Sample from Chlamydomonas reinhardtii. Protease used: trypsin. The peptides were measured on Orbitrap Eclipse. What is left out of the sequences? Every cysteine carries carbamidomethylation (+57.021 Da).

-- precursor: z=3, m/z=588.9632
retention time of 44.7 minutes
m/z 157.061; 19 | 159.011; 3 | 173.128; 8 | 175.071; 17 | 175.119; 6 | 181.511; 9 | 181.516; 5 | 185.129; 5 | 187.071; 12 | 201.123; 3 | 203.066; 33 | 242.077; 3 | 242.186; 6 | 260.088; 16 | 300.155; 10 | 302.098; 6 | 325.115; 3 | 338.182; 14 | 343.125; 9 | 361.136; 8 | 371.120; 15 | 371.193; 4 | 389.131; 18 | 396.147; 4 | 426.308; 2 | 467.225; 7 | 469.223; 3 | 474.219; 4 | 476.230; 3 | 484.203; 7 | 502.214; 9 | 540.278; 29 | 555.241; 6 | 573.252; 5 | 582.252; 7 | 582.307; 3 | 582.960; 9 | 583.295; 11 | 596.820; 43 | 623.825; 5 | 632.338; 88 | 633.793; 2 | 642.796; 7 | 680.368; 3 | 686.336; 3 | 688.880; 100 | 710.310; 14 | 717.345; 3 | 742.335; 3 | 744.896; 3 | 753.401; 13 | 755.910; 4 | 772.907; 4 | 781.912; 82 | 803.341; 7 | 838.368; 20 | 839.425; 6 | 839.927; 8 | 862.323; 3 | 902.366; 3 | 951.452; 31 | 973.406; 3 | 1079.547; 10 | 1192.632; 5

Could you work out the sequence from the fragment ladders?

The precursor ion (m/z 588.9632, charge 3+) has a neutral mass of 1763.868 Da.

The y ions, taken from the C-terminus, build up from water plus a proton (19.018):
y1 175.119: +156.101 = R
y2 338.182: +163.063 = Y
y3 467.225: +129.043 = E
y4 582.252: +115.027 = D
y5 710.310: +128.058 = Q
y6 838.368: +128.058 = Q
y7 951.452: +113.084 = L/I
y8 1079.547: +128.095 = K
y9 1192.632: +113.085 = L/I
Going from the last y ion to the whole peptide (MH+): 572.24 = a gap of unknown composition

From a start of one proton (1.007), the b ions read from the N-terminal end:
b2 203.066: +202.059 = perhaps A + M, or D + S (order unknown)
b3 260.088: +57.022 = G
b4 389.131: +129.043 = E
b5 502.214: +113.083 = L/I
b6 573.252: +71.038 = A
b7 686.336: +113.084 = L/I

From these steps alone: (202.059 Da)GELALKLQQDEYR. I and L are not distinguished.

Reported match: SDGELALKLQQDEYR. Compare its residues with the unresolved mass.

Gap 202.059 -> SD (202.059)
The peptide's calculated mass is 1763.869 Da.

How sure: 0.99
What each peak is:
688.880 → y11^2
632.338 → y10^2
781.912 → y13^2
596.820 → y9^2
203.066 → b2
951.452 → y7
540.278 → y8^2
838.368 → y6
389.131 → b4
175.071 → a2
260.088 → b3
371.120 → b4-H2O
710.310 → y5
338.182 → y2
753.401 → y12^2
187.071 → GE internal
583.295 → prec-H2O^3 13C
300.155 → GEL internal
1079.547 → y8
502.214 → b5
582.960 → prec-H2O^3
361.136 → a4
839.927 → y14^2 13C
484.203 → b5-H2O
467.225 → y3
582.252 → y4
555.241 → b6-H2O
839.425 → y14^2
175.119 → y1
302.098 → DGE internal
242.186 → LK internal
623.825 → y10-NH3^2
185.129 → LA internal
1192.632 → y9
573.252 → b6
371.193 → GELA internal
772.907 → y13-H2O^2
474.219 → a5
680.368 → y11-NH3^2
476.230 → y7^2
242.077 → b3-H2O
686.336 → b7
426.308 → LALK internal